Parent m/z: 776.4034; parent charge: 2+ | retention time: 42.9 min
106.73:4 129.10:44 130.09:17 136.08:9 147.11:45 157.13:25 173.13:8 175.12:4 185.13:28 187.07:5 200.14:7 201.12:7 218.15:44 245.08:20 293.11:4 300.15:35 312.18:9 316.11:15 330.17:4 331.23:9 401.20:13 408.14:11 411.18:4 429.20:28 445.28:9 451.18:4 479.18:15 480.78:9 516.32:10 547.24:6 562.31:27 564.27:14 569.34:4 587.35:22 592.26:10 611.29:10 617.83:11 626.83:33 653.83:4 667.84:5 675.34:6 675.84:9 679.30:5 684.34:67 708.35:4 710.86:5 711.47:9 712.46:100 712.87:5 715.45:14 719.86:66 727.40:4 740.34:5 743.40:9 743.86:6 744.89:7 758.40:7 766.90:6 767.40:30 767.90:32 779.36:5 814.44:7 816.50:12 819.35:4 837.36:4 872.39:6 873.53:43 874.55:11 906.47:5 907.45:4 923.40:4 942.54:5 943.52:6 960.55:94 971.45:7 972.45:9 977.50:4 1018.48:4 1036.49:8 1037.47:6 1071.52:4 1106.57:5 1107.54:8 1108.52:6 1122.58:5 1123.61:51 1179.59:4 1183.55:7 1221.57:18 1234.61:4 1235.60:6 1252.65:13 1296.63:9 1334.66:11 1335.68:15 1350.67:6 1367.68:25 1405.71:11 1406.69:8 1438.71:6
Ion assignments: 147.11 is y1 | 218.15 is y2 | 331.23 is y3 | 445.28 is y4 | 516.32 is y5 | 587.35 is y6 | 715.45 is y7 | 816.50 is y8 | 960.55 is y10 | 480.78 is y10++ | 1123.61 is y11 | 562.31 is y11++ | 1252.65 is y12 | 626.83 is y12++ | 1367.68 is y13 | 684.34 is y13++ | 1438.71 is y14 | 719.86 is y14++ | 185.13 is b2 | 300.15 is b3 | 429.20 is b4 | 592.26 is b5 | 679.30 is b6 | 837.36 is b8 | 1036.49 is b10 | 1107.54 is b11 | 1221.57 is b12 | 611.29 is b12++ | 1334.66 is b13 | 667.84 is b13++ | 1405.71 is b14 | 129.10 is y1-H2O | 130.09 is y1-NH3 | 200.14 is y2-H2O | 201.12 is y2-NH3 | 942.54 is y10-H2O | 943.52 is y10-NH3 | 1106.57 is y11-NH3 | 617.83 is y12-H2O++ | 675.34 is y13-H2O++ | 710.86 is y14-H2O++ | 411.18 is b4-H2O | 819.35 is b8-H2O | 1018.48 is b10-H2O | 157.13 is a2 | 401.20 is a4 | 564.27 is a5 | 767.40 is prec-H2O++ | 767.90 is prec-NH3++ | 187.07 is internal AD | 245.08 is internal DE | 293.11 is internal EY | 316.11 is internal ADE | 408.14 is internal DEY | 479.18 is internal ADEY | 136.08 is imm. Y
Potential peptides:
  IADEYSGTKAANLAK | 99%
Chemical formula: C67H110N18O24
Explained intensity: 72%
Bonds covered: 14 of 14
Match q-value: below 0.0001

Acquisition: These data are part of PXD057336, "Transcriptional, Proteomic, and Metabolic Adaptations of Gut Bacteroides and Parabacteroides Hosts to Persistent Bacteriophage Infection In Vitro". Digestion was done with trypsin. Instrument used: Orbitrap Exploris 480. Fragmentation used: HCD.